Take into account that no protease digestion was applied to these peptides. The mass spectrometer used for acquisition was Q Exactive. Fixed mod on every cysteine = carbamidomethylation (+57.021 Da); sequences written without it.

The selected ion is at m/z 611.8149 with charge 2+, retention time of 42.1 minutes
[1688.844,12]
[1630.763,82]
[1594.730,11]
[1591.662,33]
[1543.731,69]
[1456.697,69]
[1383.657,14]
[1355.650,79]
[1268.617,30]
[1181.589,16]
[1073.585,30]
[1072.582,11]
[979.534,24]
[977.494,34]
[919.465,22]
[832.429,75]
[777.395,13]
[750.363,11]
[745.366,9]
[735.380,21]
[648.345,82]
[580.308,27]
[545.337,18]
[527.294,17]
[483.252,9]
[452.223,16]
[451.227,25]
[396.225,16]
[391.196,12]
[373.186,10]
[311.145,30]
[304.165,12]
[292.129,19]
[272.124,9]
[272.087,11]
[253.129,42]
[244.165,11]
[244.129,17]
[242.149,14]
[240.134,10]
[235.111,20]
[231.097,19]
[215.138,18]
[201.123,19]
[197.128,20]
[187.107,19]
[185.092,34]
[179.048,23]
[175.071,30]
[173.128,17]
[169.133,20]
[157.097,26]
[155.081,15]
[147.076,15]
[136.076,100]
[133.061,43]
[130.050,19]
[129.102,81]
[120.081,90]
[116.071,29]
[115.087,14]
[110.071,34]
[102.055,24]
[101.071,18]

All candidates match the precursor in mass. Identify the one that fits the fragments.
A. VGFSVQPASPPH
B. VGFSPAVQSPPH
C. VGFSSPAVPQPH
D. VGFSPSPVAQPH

Selected: D, VGFSPSPVAQPH.

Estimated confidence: 99%
Ion assignments: F immonium = 120.08, y(6)+ = 648.35, a(2)+ = 129.10, y(8)+ = 832.43, y(2)+ = 253.13, H immonium = 110.07, int PSPVAQ = 580.31, b(2)+ = 157.10, y(9)-H2O++ = 451.23, y(9)+ = 919.47, y(7)+ = 735.38, int GFS = 292.13, Q immonium = 101.07, int PVAQ = 396.23, y(4)+ = 452.22, b(4)+ = 391.20, b(3)+ = 304.17, b(4)-H2O+ = 373.19, int SPS = 272.12